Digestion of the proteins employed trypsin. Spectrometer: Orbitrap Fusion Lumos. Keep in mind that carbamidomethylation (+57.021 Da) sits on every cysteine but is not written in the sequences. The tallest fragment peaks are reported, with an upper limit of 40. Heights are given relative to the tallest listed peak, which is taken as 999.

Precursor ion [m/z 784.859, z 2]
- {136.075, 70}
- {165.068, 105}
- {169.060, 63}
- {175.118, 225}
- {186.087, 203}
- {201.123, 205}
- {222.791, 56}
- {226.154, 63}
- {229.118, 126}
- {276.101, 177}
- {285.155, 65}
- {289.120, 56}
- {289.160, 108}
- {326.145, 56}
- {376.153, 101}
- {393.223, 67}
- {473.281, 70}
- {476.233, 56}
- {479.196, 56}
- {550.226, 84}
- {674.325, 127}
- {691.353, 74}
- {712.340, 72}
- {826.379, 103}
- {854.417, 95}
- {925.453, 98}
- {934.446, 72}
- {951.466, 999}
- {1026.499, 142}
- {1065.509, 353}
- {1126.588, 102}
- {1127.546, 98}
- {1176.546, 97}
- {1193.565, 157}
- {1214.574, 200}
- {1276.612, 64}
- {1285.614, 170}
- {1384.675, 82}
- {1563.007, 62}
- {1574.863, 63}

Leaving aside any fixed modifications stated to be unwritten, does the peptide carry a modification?
Yes, this peptide has oxidation on M3 and dioxidation on W8.

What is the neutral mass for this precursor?
Take the m/z, subtract 1.00728, multiply what remains by 2, and you get 1567.703 Da.

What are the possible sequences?
DIM[Oxidation]QNPYW[Dioxidation]AINR [90%]

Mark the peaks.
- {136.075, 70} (immonium Y)
- {165.068, 105} (?)
- {169.060, 63} (?)
- {175.118, 225} (y_1+)
- {186.087, 203} (?)
- {201.123, 205} (a_2+)
- {222.791, 56} (?)
- {226.154, 63} (?)
- {229.118, 126} (b_2+)
- {276.101, 177} (int. M[Oxidation]Q)
- {285.155, 65} (?)
- {289.120, 56} (?)
- {289.160, 108} (y_2+)
- {326.145, 56} (?)
- {376.153, 101} (b_3+)
- {393.223, 67} (?)
- {473.281, 70} (y_4+)
- {476.233, 56} (y_7++)
- {479.196, 56} (?)
- {550.226, 84} (int. PYW[Dioxidation]A)
- {674.325, 127} (y_5-NH3+)
- {691.353, 74} (y_5+)
- {712.340, 72} (?)
- {826.379, 103} (?)
- {854.417, 95} (y_6+)
- {925.453, 98} (?)
- {934.446, 72} (y_7-NH3+)
- {951.466, 999} (y_7+)
- {1026.499, 142} (?)
- {1065.509, 353} (y_8+)
- {1126.588, 102} (?)
- {1127.546, 98} (?)
- {1176.546, 97} (y_9-NH3+)
- {1193.565, 157} (y_9+)
- {1214.574, 200} (?)
- {1276.612, 64} (y_10-CH4SO+)
- {1285.614, 170} (?)
- {1384.675, 82} (?)
- {1563.007, 62} (?)
- {1574.863, 63} (?)

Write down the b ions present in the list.
b2 and b3.

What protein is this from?
SusC-like TonB-dependent receptor (Fjoh_4559, A5FB67), residues 423 to 434.